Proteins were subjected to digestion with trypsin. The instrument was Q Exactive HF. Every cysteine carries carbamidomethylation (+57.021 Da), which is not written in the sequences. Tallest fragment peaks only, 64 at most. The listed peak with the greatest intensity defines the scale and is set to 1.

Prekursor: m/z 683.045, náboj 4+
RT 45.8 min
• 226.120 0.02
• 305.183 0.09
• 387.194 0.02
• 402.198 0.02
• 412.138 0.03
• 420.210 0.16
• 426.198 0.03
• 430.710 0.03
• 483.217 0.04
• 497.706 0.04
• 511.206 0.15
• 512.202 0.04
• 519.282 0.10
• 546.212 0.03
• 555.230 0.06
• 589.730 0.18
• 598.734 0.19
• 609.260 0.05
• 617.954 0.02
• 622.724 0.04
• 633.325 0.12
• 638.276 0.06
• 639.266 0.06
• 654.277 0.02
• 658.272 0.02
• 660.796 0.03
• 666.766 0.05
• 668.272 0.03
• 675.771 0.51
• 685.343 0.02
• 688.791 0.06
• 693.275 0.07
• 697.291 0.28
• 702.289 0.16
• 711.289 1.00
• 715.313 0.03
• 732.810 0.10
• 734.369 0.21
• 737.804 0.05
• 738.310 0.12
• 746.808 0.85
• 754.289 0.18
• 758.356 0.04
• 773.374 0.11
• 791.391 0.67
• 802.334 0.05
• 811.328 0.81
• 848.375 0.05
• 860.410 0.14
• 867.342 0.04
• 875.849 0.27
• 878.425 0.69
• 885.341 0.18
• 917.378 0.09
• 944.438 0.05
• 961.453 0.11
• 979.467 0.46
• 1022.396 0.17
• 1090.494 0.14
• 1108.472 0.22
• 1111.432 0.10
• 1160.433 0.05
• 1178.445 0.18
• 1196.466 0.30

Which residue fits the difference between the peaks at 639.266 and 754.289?
Peak-to-peak difference 115.023; matches aspartate (D), residue mass 115.027.

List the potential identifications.
GCGHVQDMHSSPGAAEETSGTNVDTGK
Match confidence: almost certain, 99%

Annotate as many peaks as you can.
305.183  y3
420.210  y4
519.282  y5
633.325  y6
734.369  y7
791.391  y8
878.425  y9
979.467  y10
412.138  b4
511.206  b5
639.266  b6
754.289  b7
885.341  b8
1022.396  b9
1196.466  b11
598.734  b11^2
675.771  b13^2
711.289  b14^2
746.808  b15^2
811.328  b16^2
875.849  b17^2
402.198  y4-H2O
773.374  y8-H2O
387.194  y8-H2O^2
860.410  y9-H2O
430.710  y9-H2O^2
961.453  y10-H2O
1090.494  y11-H2O
758.356  y16-H2O^2
546.212  b10-H2O^2
1178.445  b11-H2O
589.730  b11-H2O^2
666.766  b13-H2O^2
702.289  b14-H2O^2
737.804  b15-H2O^2
802.334  b16-H2O^2
867.342  b17-NH3^2
917.378  b18-H2O^2
483.217  a5
226.120  int(PGA)
426.198  int(PGAAE)

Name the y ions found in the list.
y3, y4, y5, y6, y7, y8, y9 and y10.

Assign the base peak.
The peak at m/z 711.289 is assigned to b14^2, which represents the first 14 residues (GCGHVQDMHSSPGA), charge 2+.